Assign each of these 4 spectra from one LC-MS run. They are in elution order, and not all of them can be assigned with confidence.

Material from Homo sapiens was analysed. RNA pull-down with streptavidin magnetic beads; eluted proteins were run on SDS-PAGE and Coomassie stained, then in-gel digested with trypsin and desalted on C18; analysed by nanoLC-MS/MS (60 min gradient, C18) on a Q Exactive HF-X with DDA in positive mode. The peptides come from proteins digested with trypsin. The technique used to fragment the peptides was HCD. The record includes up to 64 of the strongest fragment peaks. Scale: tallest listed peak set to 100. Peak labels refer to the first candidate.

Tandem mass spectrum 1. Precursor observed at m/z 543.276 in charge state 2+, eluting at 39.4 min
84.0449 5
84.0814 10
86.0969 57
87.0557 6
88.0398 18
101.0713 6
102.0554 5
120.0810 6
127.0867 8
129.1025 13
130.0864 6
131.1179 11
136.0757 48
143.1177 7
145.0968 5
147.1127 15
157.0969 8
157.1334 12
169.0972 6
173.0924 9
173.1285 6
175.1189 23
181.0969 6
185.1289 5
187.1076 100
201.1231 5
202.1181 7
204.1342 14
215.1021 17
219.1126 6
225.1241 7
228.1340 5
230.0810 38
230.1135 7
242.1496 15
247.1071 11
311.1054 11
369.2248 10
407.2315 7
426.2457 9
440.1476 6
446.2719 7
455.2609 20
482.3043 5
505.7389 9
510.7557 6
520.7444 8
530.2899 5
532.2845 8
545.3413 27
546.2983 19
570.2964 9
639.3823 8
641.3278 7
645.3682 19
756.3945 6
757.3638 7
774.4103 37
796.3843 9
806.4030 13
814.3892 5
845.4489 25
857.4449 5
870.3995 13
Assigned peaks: [(175.12, "y1"), (369.22, "y3"), (482.30, "y4"), (173.09, "b2"), (796.38, "y6-H2O"), (145.10, "a2"), (86.10, "immonium L/I")]
Sequence: TAVC[+57.0215]D[+57.0215]IPPR
Certainty: 35%
Runners-up: other, probability 65%

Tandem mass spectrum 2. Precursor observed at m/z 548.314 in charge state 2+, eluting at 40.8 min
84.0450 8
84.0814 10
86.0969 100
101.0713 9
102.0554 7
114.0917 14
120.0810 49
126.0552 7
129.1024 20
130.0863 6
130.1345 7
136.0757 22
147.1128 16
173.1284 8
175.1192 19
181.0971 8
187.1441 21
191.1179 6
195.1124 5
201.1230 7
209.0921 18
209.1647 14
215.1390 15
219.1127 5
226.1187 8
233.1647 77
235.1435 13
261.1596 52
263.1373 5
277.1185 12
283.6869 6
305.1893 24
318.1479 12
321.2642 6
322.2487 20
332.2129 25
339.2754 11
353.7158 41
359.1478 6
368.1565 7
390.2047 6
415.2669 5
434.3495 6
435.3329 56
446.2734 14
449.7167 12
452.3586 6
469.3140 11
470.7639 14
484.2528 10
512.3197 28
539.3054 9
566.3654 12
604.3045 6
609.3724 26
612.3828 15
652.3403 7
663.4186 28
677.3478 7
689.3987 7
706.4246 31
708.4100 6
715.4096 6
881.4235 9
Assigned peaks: [(147.11, "y1"), (415.27, "y3"), (512.32, "y4"), (609.37, "y5"), (305.19, "y5^2+"), (706.42, "y6"), (353.72, "y6^2+"), (261.16, "b2"), (390.20, "b3"), (129.10, "y1-H2O"), (130.09, "y1-NH3"), (689.40, "y6-NH3"), (233.16, "a2"), (539.31, "parent-H2O^2+"), (195.11, "internal PP"), (277.12, "internal FE"), (84.05, "immonium E-H2O"), (84.08, "immonium K-NH3"), (86.10, "immonium L/I"), (102.06, "immonium E"), (120.08, "immonium F")]
Sequence: IFEPPPPK[+43.0058]K
Certainty: 90%
Runners-up: none found
Matched intensity: 51%
Organism: Homo sapiens
Stretches of unproven order: I1-F2, P7-K8

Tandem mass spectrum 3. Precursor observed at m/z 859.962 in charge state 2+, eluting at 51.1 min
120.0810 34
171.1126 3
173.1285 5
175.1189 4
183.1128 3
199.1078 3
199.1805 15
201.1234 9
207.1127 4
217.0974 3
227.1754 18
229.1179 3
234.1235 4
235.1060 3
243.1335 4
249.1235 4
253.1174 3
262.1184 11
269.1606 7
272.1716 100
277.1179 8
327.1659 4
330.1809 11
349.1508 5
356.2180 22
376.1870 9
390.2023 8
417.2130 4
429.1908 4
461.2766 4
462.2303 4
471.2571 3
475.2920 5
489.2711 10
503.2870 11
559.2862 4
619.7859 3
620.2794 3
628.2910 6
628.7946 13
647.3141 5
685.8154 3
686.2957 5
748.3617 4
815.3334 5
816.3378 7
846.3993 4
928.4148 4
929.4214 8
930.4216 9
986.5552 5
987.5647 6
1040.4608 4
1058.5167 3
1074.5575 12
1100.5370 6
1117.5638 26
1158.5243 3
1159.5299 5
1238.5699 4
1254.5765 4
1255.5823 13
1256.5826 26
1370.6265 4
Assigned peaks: [(175.12, "y1"), (272.17, "y2"), (647.31, "y5"), (748.36, "y6"), (1117.56, "y9"), (559.29, "y9^2+"), (227.18, "b2"), (356.22, "b3"), (503.29, "b4"), (1100.54, "y9-NH3"), (199.18, "a2"), (475.29, "a4"), (171.11, "internal PT-CO"), (199.11, "internal PT"), (243.13, "internal IE"), (249.12, "internal EF-CO"), (277.12, "internal EF"), (376.19, "internal EFV"), (390.20, "internal IEF"), (471.26, "internal PTK[+43.0058]T"), (489.27, "internal IEFV"), (120.08, "immonium F")]
Sequence: IIEFVPTK[+43.0058]TPYDPR
Certainty: 90%
Runners-up: none found
Matched intensity: 55%
Organism: Homo sapiens
Stretches of unproven order: P6-K8, P10-D12

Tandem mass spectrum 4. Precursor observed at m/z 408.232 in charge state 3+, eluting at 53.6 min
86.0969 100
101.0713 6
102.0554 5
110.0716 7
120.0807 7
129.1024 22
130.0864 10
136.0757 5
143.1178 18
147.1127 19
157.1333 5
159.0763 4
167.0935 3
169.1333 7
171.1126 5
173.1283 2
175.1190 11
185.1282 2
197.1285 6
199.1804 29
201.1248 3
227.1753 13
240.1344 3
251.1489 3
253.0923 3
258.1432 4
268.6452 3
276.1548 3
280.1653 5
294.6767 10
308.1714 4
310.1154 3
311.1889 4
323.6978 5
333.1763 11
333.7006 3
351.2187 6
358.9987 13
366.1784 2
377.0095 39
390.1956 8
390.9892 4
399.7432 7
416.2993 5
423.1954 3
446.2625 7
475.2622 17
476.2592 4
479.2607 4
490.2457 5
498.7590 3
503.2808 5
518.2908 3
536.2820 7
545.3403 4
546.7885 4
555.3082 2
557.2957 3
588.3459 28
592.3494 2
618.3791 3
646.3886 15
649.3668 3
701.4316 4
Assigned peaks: [(147.11, "y1"), (276.15, "y2"), (333.18, "y3"), (167.09, "y3^2+"), (446.26, "y4"), (498.76, "y8^2+"), (227.18, "b2"), (536.28, "b4"), (268.65, "b4^2+"), (649.37, "b5"), (129.10, "y1-H2O"), (130.09, "y1-NH3"), (258.14, "y2-H2O"), (557.30, "y5-NH3"), (490.25, "y8-NH3^2+"), (546.79, "y9-NH3^2+"), (199.18, "a2"), (143.12, "internal IG-CO"), (171.11, "internal IG"), (251.15, "internal LH"), (310.12, "internal HD[+57.0215]"), (423.20, "internal LHD[+57.0215]"), (86.10, "immonium L/I"), (101.07, "immonium Q"), (102.06, "immonium E"), (110.07, "immonium H")]
Sequence: LLHD[+57.0215]LQIGEK
Certainty: 35%
Runners-up: LLH[+57.0215]DLQIGEK, probability 35%; other, probability 30%